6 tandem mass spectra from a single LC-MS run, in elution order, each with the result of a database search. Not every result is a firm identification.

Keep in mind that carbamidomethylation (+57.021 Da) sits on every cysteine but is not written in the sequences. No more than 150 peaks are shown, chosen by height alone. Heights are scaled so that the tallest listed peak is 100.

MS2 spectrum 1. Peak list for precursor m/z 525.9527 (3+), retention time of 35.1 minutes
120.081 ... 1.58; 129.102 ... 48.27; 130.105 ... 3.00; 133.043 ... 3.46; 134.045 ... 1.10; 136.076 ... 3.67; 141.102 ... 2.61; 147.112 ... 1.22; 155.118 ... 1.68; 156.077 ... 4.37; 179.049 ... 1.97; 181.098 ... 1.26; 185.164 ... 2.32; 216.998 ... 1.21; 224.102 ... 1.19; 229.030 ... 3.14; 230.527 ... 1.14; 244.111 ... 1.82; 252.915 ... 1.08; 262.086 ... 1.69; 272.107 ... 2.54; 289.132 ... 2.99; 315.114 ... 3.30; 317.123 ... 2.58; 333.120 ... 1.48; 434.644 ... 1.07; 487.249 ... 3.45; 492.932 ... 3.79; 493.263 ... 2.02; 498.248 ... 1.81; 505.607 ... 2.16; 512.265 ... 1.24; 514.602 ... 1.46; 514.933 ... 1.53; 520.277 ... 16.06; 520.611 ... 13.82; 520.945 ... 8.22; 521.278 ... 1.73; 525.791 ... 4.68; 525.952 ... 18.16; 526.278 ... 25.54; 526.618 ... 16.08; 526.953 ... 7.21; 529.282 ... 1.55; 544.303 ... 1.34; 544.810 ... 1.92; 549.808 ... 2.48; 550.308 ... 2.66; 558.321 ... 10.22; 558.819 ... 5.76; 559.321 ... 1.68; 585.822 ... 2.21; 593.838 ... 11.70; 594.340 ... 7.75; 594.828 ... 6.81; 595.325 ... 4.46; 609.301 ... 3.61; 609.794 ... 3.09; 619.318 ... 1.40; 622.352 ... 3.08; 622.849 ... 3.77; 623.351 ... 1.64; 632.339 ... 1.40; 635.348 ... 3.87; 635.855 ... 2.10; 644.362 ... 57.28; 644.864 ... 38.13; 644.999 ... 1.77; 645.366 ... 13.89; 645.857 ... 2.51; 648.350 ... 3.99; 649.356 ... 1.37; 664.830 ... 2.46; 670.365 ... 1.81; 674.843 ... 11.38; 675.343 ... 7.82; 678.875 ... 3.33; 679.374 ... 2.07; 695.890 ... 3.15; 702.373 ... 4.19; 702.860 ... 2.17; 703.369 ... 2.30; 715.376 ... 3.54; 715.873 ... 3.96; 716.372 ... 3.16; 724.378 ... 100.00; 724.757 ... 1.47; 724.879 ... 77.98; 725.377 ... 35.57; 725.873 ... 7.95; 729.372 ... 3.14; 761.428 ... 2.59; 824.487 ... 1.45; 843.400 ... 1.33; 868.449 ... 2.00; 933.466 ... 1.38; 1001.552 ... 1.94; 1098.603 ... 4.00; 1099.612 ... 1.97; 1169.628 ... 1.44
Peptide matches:
* KCTAPTRITCRLV, 99%
Ions assigned:
648.350,y5
761.428,y6
558.321,y9^2
593.838,y10^2
644.362,y11^2
724.378,y12^2
289.132,b2
1001.552,y8-NH3
1098.603,y9-NH3
549.808,y9-NH3^2
715.376,y12-H2O^2
272.107,b2-NH3
664.830,b11-NH3^2
520.277,precursor-NH3^3
525.952,precursor^3
262.086,int(CT)
315.114,int(CTA-H2O)
333.120,int(CTA)
729.372,int(PTRITC)
133.043,immonium C(cam)
520.611,precursor-NH3^3 iso1
520.945,precursor-NH3^3 iso2
521.278,precursor-NH3^3 iso3
550.308,y9-NH3^2 iso1
558.819,y9^2 iso1
559.321,y9^2 iso2
594.340,y10^2 iso1
644.864,y11^2 iso1
645.366,y11^2 iso2
649.356,y5 iso1
715.873,y12-H2O^2 iso1
716.372,y12-H2O^2 iso2
724.879,y12^2 iso1
725.377,y12^2 iso2
725.873,y12^2 iso3
1099.612,y9-NH3 iso1

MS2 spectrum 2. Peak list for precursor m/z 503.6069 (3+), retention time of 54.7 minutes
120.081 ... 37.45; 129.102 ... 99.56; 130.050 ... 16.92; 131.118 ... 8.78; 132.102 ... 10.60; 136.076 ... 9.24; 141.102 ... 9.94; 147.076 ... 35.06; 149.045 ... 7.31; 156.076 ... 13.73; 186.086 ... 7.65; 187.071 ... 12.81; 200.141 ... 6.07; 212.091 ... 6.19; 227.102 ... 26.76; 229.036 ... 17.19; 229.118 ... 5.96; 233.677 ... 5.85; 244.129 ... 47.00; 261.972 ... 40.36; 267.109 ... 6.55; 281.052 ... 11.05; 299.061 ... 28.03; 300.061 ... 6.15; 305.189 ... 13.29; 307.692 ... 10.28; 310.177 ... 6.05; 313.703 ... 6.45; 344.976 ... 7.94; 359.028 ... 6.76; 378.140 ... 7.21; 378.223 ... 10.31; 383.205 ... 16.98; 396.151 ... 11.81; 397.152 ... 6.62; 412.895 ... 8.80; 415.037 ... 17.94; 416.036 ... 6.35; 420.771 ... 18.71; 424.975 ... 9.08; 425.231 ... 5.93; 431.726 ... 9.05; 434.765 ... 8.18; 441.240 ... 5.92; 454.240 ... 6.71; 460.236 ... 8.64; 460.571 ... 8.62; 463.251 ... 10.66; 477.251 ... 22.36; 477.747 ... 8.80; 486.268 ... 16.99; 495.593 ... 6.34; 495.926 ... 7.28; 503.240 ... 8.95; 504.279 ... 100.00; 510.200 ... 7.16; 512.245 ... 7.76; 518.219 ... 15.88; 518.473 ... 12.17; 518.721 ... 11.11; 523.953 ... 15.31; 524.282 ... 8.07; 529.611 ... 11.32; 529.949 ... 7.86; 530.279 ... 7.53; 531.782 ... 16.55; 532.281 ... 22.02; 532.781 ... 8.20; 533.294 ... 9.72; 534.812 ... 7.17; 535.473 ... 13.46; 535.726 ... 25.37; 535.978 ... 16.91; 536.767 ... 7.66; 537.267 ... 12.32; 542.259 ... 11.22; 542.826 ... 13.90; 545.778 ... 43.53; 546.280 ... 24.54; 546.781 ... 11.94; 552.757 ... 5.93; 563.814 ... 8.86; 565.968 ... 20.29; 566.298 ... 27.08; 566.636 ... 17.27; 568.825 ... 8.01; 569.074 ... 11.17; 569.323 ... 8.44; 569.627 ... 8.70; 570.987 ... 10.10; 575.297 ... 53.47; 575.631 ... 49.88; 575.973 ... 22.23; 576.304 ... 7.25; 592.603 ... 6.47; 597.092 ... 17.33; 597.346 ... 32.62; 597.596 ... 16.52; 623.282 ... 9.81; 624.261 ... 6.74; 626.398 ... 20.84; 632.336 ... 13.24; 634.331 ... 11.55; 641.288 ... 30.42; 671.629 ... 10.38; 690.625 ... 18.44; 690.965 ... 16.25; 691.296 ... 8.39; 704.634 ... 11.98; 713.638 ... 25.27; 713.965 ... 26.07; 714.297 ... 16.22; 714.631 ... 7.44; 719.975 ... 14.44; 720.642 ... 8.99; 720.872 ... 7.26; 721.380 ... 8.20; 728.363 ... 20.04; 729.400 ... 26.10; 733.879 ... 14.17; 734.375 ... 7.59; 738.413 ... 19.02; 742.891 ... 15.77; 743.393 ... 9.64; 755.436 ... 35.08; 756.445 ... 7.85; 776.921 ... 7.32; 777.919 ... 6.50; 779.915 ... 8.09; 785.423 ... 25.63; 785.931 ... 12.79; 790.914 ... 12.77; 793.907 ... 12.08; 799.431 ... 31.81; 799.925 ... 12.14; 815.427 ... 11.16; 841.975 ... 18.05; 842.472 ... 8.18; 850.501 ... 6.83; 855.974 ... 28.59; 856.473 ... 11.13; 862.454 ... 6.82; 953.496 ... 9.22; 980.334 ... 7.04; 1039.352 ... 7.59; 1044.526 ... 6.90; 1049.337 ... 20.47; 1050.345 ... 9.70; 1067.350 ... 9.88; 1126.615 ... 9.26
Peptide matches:
* KRILDEIEEHNI, 90%
Ions assigned:
132.102,y1
383.205,y3
512.245,y4
641.288,y5
626.398,b5
313.703,b5^2
755.436,b6
378.223,b6^2
434.765,b7^2
1126.615,b9
563.814,b9^2
632.336,b10^2
229.118,y2-NH3
623.282,y5-H2O
624.261,y5-NH3
305.189,b5-NH3^2
738.413,b6-NH3
756.445,b6 iso1

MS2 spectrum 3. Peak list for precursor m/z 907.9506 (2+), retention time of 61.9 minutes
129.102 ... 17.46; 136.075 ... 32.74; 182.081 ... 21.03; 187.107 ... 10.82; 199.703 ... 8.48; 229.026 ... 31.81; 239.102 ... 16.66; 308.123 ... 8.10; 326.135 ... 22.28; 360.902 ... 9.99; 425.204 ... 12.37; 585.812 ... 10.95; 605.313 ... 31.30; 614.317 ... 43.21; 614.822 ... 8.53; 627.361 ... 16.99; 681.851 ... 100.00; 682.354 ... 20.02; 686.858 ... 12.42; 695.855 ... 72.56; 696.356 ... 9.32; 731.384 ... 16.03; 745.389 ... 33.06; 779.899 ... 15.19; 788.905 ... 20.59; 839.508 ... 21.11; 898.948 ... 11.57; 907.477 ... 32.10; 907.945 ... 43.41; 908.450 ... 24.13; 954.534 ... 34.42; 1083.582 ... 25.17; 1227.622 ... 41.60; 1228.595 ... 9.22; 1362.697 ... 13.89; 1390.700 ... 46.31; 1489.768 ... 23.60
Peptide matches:
* KAGRVDLVDESGYVSGY, 99%
Ions assigned:
182.081,y1
239.102,y2
326.135,y3
425.204,y4
627.361,b6
839.508,b8
954.534,b9
1083.582,b10
585.812,b11^2
1227.622,b12
614.317,b12^2
1390.700,b13
695.855,b13^2
1489.768,b14
745.389,b14^2
788.905,b15^2
308.123,y3-H2O
605.313,b12-H2O^2
686.858,b13-H2O^2
779.899,b15-H2O^2
1362.697,a13
898.948,precursor-H2O^2
907.945,precursor^2
187.107,int(VS)
136.075,immonium Y
614.822,b12^2 iso1
696.356,b13^2 iso1
908.450,precursor^2 iso1

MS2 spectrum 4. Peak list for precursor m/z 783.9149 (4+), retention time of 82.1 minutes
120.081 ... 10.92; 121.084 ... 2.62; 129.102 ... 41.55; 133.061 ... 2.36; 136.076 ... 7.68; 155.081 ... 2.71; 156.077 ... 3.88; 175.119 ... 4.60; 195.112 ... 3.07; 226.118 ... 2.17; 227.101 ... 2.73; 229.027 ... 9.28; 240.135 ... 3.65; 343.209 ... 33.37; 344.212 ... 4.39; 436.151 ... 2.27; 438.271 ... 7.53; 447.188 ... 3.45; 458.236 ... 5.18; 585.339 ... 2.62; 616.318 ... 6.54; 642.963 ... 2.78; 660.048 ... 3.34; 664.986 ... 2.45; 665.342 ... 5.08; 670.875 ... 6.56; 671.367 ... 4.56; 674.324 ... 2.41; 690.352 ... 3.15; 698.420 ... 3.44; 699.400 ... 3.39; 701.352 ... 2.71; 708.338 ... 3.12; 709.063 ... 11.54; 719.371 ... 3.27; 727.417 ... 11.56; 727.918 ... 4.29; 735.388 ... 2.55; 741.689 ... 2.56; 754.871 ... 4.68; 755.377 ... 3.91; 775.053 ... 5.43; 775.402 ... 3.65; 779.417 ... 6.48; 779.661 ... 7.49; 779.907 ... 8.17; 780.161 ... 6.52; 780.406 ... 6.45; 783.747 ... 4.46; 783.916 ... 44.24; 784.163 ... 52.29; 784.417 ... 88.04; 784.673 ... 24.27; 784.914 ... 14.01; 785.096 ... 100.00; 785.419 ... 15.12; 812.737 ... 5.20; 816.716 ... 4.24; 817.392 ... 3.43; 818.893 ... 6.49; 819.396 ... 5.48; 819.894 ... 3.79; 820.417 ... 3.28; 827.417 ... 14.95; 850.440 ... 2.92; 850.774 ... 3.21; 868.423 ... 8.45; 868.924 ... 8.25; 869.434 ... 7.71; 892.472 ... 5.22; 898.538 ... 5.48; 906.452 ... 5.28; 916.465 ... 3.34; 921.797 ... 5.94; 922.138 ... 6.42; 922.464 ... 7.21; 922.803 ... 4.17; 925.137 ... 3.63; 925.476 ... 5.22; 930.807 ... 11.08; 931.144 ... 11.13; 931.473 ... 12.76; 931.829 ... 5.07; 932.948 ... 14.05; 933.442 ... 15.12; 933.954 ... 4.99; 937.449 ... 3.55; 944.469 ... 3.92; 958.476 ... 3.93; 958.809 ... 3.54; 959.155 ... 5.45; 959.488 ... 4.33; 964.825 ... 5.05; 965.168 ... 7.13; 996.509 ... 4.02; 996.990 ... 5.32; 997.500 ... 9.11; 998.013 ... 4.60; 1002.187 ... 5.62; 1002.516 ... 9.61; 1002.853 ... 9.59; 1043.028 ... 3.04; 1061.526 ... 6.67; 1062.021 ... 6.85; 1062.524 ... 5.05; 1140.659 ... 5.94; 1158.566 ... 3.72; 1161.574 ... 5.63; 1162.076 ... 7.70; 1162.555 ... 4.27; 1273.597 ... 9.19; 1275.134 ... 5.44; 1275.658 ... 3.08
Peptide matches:
* KLQSQLLSIEKEVEEYKNFRPDDPAR, 99%
Ions assigned:
175.119,y1
343.209,y3
458.236,y4
818.893,y13^2
868.423,y14^2
932.948,y15^2
996.990,y16^2
664.986,y16^3
1061.526,y17^2
1161.574,y19^2
921.797,y23^3
1002.187,y25^3
585.339,b5
698.420,b6
898.538,b8
1140.659,b10
699.400,b12^2
892.472,b22^3
930.807,b23^3
779.417,precursor-H2O^4
779.661,precursor-NH3^4
783.916,precursor^4
120.081,immonium F
136.076,immonium Y
121.084,immonium F iso1
344.212,y3 iso1
779.907,precursor-NH3^4 iso1
780.161,precursor-NH3^4 iso2
780.406,precursor-NH3^4 iso3
784.163,precursor^4 iso1
784.417,precursor^4 iso2
784.673,precursor^4 iso3
819.396,y13^2 iso1
819.894,y13^2 iso2
868.924,y14^2 iso1
922.138,y23^3 iso1
922.464,y23^3 iso2
922.803,y23^3 iso3
931.144,b23^3 iso1
931.473,b23^3 iso2
933.442,y15^2 iso1
997.500,y16^2 iso1
1002.516,y25^3 iso1
1002.853,y25^3 iso2
1062.021,y17^2 iso1
1062.524,y17^2 iso2
1162.076,y19^2 iso1

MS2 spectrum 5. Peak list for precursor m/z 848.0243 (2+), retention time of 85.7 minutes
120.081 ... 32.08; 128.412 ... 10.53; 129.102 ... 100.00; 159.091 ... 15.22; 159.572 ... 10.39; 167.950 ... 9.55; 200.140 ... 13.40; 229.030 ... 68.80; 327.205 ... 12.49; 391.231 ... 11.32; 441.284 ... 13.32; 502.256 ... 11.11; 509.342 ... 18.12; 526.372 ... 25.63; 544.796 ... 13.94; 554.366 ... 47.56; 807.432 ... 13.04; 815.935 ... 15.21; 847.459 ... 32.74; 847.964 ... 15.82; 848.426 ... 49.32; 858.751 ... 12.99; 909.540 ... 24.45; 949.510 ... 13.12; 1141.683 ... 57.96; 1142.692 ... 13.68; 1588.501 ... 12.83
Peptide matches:
* KVNIVPVIAKADTLTL, 60%
* something else, 40%
Ions assigned:
1141.683,y11
554.366,b5
526.372,a5
1142.692,y11 iso1

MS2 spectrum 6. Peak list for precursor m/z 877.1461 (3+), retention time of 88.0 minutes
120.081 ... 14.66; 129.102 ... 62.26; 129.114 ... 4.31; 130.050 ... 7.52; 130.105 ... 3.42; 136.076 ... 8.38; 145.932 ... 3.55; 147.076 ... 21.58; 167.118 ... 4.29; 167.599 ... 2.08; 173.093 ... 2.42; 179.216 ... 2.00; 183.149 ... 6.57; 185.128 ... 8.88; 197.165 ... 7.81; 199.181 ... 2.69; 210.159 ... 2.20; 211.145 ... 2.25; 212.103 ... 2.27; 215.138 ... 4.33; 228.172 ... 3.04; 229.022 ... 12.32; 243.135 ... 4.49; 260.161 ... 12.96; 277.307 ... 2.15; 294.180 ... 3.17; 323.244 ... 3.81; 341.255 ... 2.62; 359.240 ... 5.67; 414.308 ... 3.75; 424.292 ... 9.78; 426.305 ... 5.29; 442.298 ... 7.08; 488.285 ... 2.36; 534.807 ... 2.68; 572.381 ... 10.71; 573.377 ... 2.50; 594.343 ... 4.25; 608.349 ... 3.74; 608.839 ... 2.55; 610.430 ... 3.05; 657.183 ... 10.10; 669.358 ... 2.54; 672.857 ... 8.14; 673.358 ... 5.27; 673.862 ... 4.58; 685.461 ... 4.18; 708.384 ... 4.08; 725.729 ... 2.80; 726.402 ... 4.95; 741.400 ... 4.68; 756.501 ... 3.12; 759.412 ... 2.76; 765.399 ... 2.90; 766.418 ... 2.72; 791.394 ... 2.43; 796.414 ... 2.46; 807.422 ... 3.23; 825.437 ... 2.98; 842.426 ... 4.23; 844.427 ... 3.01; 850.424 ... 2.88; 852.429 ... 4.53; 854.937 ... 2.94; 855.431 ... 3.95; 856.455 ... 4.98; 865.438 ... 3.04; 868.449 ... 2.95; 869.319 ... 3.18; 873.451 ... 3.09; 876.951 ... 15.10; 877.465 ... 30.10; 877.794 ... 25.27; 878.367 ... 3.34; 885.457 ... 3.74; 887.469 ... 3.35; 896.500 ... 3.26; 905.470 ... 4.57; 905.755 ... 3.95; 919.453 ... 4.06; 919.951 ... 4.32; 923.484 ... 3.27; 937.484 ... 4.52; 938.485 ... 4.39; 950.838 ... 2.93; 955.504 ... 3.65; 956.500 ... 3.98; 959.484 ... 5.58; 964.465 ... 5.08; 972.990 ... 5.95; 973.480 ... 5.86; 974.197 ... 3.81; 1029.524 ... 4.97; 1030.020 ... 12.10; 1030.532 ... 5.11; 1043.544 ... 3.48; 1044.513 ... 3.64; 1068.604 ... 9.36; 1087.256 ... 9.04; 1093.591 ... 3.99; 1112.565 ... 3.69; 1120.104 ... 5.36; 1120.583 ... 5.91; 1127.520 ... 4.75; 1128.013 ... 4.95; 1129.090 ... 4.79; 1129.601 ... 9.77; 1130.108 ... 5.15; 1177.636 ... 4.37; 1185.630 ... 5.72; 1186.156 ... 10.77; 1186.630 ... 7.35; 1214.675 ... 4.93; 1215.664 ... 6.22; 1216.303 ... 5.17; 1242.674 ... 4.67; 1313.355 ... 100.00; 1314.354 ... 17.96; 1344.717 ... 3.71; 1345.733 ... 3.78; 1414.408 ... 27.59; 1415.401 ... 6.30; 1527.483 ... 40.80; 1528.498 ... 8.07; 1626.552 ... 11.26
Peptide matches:
* KTVKGPDGLTAFEATDNQAIKALLQ, 99%
Ions assigned:
147.076,y1
260.161,y2
572.381,y5
685.461,y6
756.501,y7
1214.675,y11
726.402,b7
1068.604,b11
534.807,b11^2
1215.664,b12
608.349,b12^2
1344.717,b13
672.857,b13^2
708.384,b14^2
873.451,b17^2
937.484,b18^2
972.990,b19^2
1029.524,b20^2
1093.591,b21^2
1129.090,b22^2
1185.630,b23^2
130.050,y1-NH3
243.135,y2-NH3
1242.674,y24-NH3^2
766.418,b8-NH3
807.422,b16-H2O^2
964.465,b19-NH3^2
1120.104,b22-H2O^2
1120.583,b22-NH3^2
426.305,int(IKAL)
120.081,immonium F
673.358,b13^2 iso1
673.862,b13^2 iso2
1030.020,b20^2 iso1

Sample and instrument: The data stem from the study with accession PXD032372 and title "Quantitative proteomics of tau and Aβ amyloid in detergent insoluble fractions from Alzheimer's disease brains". Organism(s): Homo sapiens. Recorded for this sample: material: frontal cortex; clinical group: Alzheimer's disease. Proteins were cut into peptides with Lys-N. Precursors were fragmented using HCD; instrument: Orbitrap Eclipse.